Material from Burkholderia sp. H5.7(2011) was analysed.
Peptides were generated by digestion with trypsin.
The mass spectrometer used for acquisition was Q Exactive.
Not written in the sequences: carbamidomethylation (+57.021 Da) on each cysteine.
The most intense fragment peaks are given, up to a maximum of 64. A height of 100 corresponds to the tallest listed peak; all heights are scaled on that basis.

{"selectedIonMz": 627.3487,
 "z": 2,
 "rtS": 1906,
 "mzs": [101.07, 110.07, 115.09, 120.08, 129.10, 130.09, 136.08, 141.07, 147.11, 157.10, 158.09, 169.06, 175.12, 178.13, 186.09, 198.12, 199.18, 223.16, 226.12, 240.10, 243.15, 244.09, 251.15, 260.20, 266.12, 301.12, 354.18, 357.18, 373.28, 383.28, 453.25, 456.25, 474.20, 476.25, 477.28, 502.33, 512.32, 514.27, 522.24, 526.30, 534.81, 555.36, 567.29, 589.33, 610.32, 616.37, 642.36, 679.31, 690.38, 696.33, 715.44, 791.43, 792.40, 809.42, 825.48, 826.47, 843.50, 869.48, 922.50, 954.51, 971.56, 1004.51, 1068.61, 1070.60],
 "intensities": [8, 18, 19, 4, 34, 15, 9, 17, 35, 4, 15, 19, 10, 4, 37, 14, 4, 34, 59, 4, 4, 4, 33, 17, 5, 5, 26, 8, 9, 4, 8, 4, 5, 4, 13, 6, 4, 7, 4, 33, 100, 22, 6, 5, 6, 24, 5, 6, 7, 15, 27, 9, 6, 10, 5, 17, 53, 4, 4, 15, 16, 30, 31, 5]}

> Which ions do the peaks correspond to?
imm(Q) (101.07) | y1-H2O (129.10) | y1-NH3 (130.09) | y1 (147.11) | a2 (158.09) | b2-NH3 (169.06) | b2 (186.09) | internal PQ-CO (198.12) | internal PQ (226.12) | internal NE (244.09) | y2 (260.20) | b3-NH3 (266.12) | internal PQQ (354.18) | internal NEL (357.18) | y3 (373.28) | internal VNEL (456.25) | y8-H2O++ (477.28) | y4 (502.33) | b5-NH3 (522.24) | y9-NH3++ (526.30) | y9++ (534.81) | internal PQQVN (567.29) | y5 (616.37) | internal PQQVNE (696.33) | y6 (715.44) | y7-H2O (825.48) | y7-NH3 (826.47) | y7 (843.50) | y8 (971.56) | y9 (1068.61)

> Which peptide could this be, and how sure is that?
- ANPQQVNELLK (confidence 0.99)
Probably mixed in: NADYTTIVSDR [z=2] - y1 (175.12) | b3 (301.12) | y4 (476.25) | y5 (589.33) | y6 (690.38) | y7 (791.43)